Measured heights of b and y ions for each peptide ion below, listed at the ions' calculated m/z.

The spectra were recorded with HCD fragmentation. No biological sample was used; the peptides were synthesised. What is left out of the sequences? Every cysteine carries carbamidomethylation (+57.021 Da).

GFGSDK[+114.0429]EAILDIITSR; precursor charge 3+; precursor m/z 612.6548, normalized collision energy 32
175.12[0.06] <y1>
205.10[0.11] <b2>
262.12[0.03] <b3>
262.15[0.07] <y2>
295.19[0.01] <y5²⁺>
363.20[0.36] <y3>
418.18[0.02] <b7²⁺>
453.70[0.05] <b8²⁺>
476.28[0.64] <y4>
510.24[0.03] <b9²⁺>
589.37[0.41] <y5>
624.30[0.02] <b11²⁺>
686.89[0.02] <y11²⁺>
704.39[1.00] <y6>
706.32[0.05] <b6>
816.43[0.04] <y14²⁺>
817.48[0.58] <y7>
835.36[0.08] <b7>
906.40[0.43] <b8>
930.56[0.10] <y8>
1001.60[0.06] <y9>
1019.48[0.34] <b9>
1130.64[0.05] <y10>
1132.56[0.02] <b10>
1247.59[0.12] <b11>
1360.67[0.01] <b12>

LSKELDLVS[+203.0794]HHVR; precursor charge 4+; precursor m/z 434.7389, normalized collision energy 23
175.12[0.27] <y1>
201.12[0.46] <b2>
206.13[0.15] <y3²⁺>
274.19[0.22] <y2>
274.66[0.35] <y4²⁺>
329.22[0.08] <b3>
343.69[0.40] <b6²⁺>
400.23[0.14] <b7²⁺>
411.25[0.67] <y3>
419.71[0.07] <y5²⁺>
449.77[0.06] <b8²⁺>
458.26[0.30] <b4>
469.25[0.08] <y6²⁺>
525.79[0.14] <y7²⁺>
541.62[1.00] <y12³⁺>
548.31[0.57] <y4>
571.34[0.21] <b5>
583.30[0.16] <y8²⁺>
594.82[0.06] <b9²⁺>
686.37[0.89] <b6>
704.36[0.06] <y10²⁺>
799.46[0.46] <b7>
898.52[0.05] <b8>

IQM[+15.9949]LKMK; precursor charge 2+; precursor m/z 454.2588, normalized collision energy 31
147.11[0.32] <y1>
242.15[0.39] <b2>
278.15[0.18] <y2>
333.69[0.03] <y5²⁺>
406.25[0.14] <y3>
502.27[0.06] <b4>
519.33[0.15] <y4>
666.37[1.00] <y5>
761.40[0.04] <b6>
794.43[0.43] <y6>

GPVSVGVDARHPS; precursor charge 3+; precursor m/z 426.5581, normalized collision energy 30
106.05[0.09] <y1>
155.08[1.00] <b2>
203.10[0.92] <y2>
254.15[0.13] <b3>
284.15[0.33] <y5²⁺>
340.16[0.04] <y3>
341.18[0.05] <b4>
341.67[0.04] <y6²⁺>
391.20[0.07] <y7²⁺>
419.71[0.45] <y8²⁺>
469.25[0.38] <y9²⁺>
469.76[0.17] <b10²⁺>
496.26[0.05] <y4>
497.27[0.02] <b6>
512.76[0.65] <y10²⁺>
538.29[0.02] <b11²⁺>
562.30[0.32] <y11²⁺>
567.30[0.36] <y5>
682.33[0.45] <y6>
781.40[0.10] <y7>
782.40[0.04] <b9>
838.42[0.81] <y8>
937.48[0.08] <y9>
938.51[0.05] <b10>
1024.52[0.05] <y10>

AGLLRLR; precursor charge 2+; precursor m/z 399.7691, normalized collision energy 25
129.07[0.18] <b2>
175.12[1.00] <y1>
242.15[0.47] <b3>
279.20[0.15] <y4²⁺>
288.20[0.29] <y2>
335.74[0.22] <y5²⁺>
355.23[0.06] <b4>
364.25[0.40] <y6²⁺>
444.30[0.14] <y3>
511.34[0.57] <b5>
557.39[0.15] <y4>
624.42[0.56] <b6>
670.47[0.03] <y5>
727.49[0.07] <y6>

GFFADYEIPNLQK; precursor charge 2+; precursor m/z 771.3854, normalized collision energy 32
147.11[0.03] <y1>
205.10[0.18] <b2>
275.17[0.08] <y2>
352.17[0.25] <b3>
388.26[0.08] <y3>
423.20[0.04] <b4>
502.30[0.04] <y4>
538.23[0.03] <b5>
599.35[1.00] <y5>
701.29[0.01] <b6>
712.44[0.17] <y6>
830.34[0.02] <b7>
841.48[0.11] <y7>
1004.54[0.10] <y8>
1119.57[0.12] <y9>
1190.61[0.09] <y10>
1337.67[0.01] <y11>

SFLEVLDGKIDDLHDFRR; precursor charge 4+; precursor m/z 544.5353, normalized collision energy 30
175.12[0.06] <y1>
235.11[0.47] <b2>
239.65[0.12] <y3²⁺>
348.19[0.06] <b3>
365.69[0.01] <y5²⁺>
422.23[0.32] <y6²⁺>
457.91[0.12] <y11³⁺>
477.23[0.02] <b4>
478.29[0.05] <y3>
479.75[0.10] <y7²⁺>
496.25[0.13] <y12³⁺>
528.28[0.02] <b14³⁺>
533.95[0.23] <y13³⁺>
537.26[0.07] <y8²⁺>
566.97[0.50] <y14³⁺>
593.32[0.02] <y4>
593.80[0.18] <y9²⁺>
609.98[0.35] <y15³⁺>
647.68[1.00] <y16³⁺>
657.85[0.04] <y10²⁺>
686.36[0.48] <y11²⁺>
696.70[0.01] <y17³⁺>
743.87[0.62] <y12²⁺>
791.91[0.05] <b14²⁺>
800.42[0.61] <y13²⁺>
843.46[0.02] <y6>
849.95[0.43] <y14²⁺>
914.47[0.14] <y15²⁺>
958.49[0.02] <y7>

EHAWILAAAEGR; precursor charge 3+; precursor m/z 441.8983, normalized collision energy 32
175.12[0.22] <y1>
216.61[0.01] <y4²⁺>
232.14[0.37] <y2>
252.13[0.01] <y5²⁺>
267.11[0.22] <b2>
338.15[0.40] <b3>
361.18[0.29] <y3>
375.70[0.02] <b6²⁺>
400.73[0.04] <y8²⁺>
411.22[0.04] <b7²⁺>
432.22[0.66] <y4>
482.26[0.02] <b9²⁺>
503.26[0.85] <y5>
524.23[0.38] <b4>
529.29[0.01] <y10²⁺>
574.29[1.00] <y6>
575.29[0.18] <b11²⁺>
637.31[0.57] <b5>
687.38[0.12] <y7>
750.39[0.17] <b6>
800.46[0.17] <y8>
821.43[0.08] <b7>
892.47[0.02] <b8>

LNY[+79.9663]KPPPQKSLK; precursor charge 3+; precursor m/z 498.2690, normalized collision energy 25
147.11[0.06] <y1>
228.13[0.11] <b2>
260.20[0.01] <y2>
347.23[0.03] <y3>
348.66[0.05] <b5²⁺>
397.19[0.08] <b6²⁺>
399.25[0.04] <y7²⁺>
445.71[0.01] <b7²⁺>
447.77[0.14] <y8²⁺>
471.16[0.04] <b3>
475.32[0.02] <y4>
509.74[0.01] <b8²⁺>
511.82[0.04] <y9²⁺>
573.79[0.02] <b9²⁺>
599.26[0.03] <b4>
603.38[0.02] <y5>
617.30[0.04] <b10²⁺>
633.34[0.60] <y10²⁺>
673.85[0.08] <b11²⁺>
690.36[1.00] <y11²⁺>
700.44[0.13] <y6>
797.49[0.06] <y7>
894.54[0.17] <y8>